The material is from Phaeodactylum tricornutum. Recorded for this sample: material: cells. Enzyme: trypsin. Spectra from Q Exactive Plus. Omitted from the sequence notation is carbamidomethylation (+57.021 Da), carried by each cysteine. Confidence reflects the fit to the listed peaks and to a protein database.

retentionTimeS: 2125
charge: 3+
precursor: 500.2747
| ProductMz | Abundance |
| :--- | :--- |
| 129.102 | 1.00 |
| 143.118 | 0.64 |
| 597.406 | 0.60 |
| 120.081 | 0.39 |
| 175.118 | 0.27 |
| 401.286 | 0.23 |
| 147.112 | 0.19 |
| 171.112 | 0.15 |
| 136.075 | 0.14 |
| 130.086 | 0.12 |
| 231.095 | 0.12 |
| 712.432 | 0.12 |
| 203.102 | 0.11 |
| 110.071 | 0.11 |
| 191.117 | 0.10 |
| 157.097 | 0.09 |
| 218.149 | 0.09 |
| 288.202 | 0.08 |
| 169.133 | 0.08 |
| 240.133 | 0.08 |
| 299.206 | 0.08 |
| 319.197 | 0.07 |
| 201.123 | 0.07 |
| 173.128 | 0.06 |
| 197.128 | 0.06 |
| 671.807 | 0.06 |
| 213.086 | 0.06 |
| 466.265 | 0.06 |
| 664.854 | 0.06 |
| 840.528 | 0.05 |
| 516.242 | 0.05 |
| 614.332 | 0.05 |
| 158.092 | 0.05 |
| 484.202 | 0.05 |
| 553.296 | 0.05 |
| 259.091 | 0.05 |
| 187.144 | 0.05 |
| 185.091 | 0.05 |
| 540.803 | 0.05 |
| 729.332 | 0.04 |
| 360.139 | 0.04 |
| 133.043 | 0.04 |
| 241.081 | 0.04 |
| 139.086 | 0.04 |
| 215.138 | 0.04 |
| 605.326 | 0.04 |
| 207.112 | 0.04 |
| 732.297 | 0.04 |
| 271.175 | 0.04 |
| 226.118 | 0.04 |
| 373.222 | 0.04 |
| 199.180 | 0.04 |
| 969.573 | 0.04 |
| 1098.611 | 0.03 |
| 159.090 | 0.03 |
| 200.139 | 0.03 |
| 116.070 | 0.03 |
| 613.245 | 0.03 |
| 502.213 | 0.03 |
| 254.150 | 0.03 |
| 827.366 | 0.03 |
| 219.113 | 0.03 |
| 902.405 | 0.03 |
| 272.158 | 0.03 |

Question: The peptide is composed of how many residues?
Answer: The peptide is 13 residues long.

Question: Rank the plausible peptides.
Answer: GLTEEEKDPVLLR, 99%

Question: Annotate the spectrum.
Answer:
143.12	a2
597.41	y5
175.12	y1
401.29	y3
171.11	b2
712.43	y6
288.20	y2
299.21	y5^2
664.85	y11^2
840.53	y7
614.33	y10^2
158.09	y1-17
540.80	y9-18^2
360.14	int. TEE
605.33	y10-18^2
271.18	y2-17
969.57	y8
1098.61	y9
502.21	int. EEKD
254.15	b3-18
902.41	b8
272.16	b3